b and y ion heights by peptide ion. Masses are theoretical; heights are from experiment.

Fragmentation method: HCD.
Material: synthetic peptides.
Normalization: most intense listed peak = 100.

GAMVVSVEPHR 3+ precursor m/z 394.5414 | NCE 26
129.066[14] <b2>,
175.119[10] <y1>,
205.119[10] <y3^2>,
260.106[21] <b3>,
269.640[2] <y4^2>,
312.178[5] <y2>,
319.174[5] <y5^2>,
359.175[6] <b4>,
362.690[20] <y6^2>,
409.231[75] <y3>,
412.225[22] <y7^2>,
461.759[5] <y8^2>,
527.279[2] <y9^2>,
538.273[34] <y4>,
637.342[32] <y5>,
724.374[100] <y6>,
823.442[30] <y7>,
922.510[2] <y8>

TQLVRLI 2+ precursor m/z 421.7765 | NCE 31
132.102[5] <y1>,
230.114[28] <b2>,
245.186[3] <y2>,
401.287[11] <y3>,
500.355[40] <y4>,
598.367[2] <b5>,
613.440[100] <y5>,
741.498[9] <y6>

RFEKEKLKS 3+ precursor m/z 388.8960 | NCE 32
106.050[100] <y1>,
234.145[28] <y2>,
304.177[62] <b2>,
345.682[20] <b5^2>,
409.730[27] <b6^2>,
433.219[80] <b3>,
466.272[35] <b7^2>,
475.324[18] <y4>,
530.319[21] <b8^2>,
561.314[44] <b4>,
604.366[16] <y5>,
690.357[29] <b5>,
818.452[26] <b6>

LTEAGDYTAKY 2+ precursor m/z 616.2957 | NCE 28
182.081[12] <y1>,
215.139[62] <b2>,
310.176[27] <y2>,
344.182[11] <b3>,
381.213[15] <y3>,
415.219[8] <b4>,
482.261[17] <y4>,
509.230[3] <y9^2>,
525.759[1] <b10^2>,
559.754[9] <y10^2>,
587.267[3] <b6>,
645.324[20] <y5>,
750.330[1] <b7>,
760.351[9] <y6>,
817.373[56] <y7>,
888.410[71] <y8>,
922.415[2] <b9>,
1017.452[100] <y9>,
1118.500[39] <y10>

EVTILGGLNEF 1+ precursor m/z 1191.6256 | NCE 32
229.118[17] <b2>,
330.166[100] <b3>,
409.172[19] <y3>,
443.250[71] <b4>,
556.334[19] <b5>,
636.299[7] <y6>,
670.377[29] <b7>,
749.383[25] <y7>

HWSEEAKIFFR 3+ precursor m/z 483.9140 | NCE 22
175.119[13] <y1>,
291.674[13] <y4^2>,
322.187[7] <y2>,
324.146[26] <b2>,
355.721[14] <y5^2>,
391.240[92] <y6^2>,
434.701[7] <b7^2>,
455.761[18] <y7^2>,
469.256[60] <y3>,
491.243[22] <b8^2>,
540.220[15] <b4>,
563.798[55] <y9^2>,
582.340[67] <y4>,
656.838[100] <y10^2>,
669.263[60] <b5>,
710.435[8] <y5>,
740.300[37] <b6>,
781.472[4] <y6>,
868.395[13] <b7>

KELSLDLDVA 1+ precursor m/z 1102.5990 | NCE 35
189.123[2] <y2>,
258.145[31] <b2>,
371.229[61] <b3>,
458.261[39] <b4>,
571.345[54] <b5>,
686.372[91] <b6>,
799.456[39] <b7>,
914.483[100] <b8>,
1013.551[29] <b9>

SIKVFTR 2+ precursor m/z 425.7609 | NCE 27
175.119[5] <y1>,
201.123[15] <b2>,
276.167[4] <y2>,
325.703[100] <y5^2>,
329.218[4] <b3>,
382.245[8] <y6^2>,
423.235[47] <y3>,
428.287[13] <b4>,
522.303[88] <y4>,
650.398[100] <y5>

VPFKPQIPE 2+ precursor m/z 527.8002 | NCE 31
197.128[5] <b2>,
245.113[100] <y2>,
344.197[2] <b3>,
358.197[3] <y3>,
472.292[6] <b4>,
478.266[27] <y8^2>,
583.309[6] <y5>,
697.403[8] <b6>,
711.404[34] <y6>,
810.487[28] <b7>,
858.472[9] <y7>,
955.525[6] <y8>

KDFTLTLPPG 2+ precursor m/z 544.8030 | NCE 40
173.092[86] <y2>,
244.129[8] <b2>,
270.145[100] <y3>,
391.198[4] <b3>,
492.245[3] <b4>,
605.329[6] <b5>,
706.377[5] <b6>,
819.461[6] <b7>

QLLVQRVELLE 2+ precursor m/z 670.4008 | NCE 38
148.060[57] <y1>,
242.150[57] <b2>,
261.145[51] <y2>,
355.234[46] <b3>,
369.735[1] <b6^2>,
374.229[2] <y3>,
454.302[3] <b4>,
483.790[5] <b8^2>,
596.874[1] <b10^2>,
738.462[6] <b6>,
758.441[16] <y6>,
837.531[4] <b7>,
886.499[41] <y7>,
966.573[36] <b8>,
985.568[67] <y8>,
1079.657[15] <b9>,
1098.652[100] <y9>,
1192.741[3] <b10>,
1211.736[7] <y10>

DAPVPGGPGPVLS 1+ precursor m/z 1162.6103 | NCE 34
284.124[12] <b3>,
383.193[3] <b4>,
415.255[10] <y4>,
472.277[2] <y5>,
480.245[2] <b5>,
569.329[47] <y6>,
594.288[2] <b7>,
626.351[22] <y7>,
683.372[4] <y8>,
748.362[2] <b9>,
780.425[100] <y9>,
879.493[1] <y10>,
944.484[1] <b11>,
976.546[6] <y11>,
1057.568[1] <b12>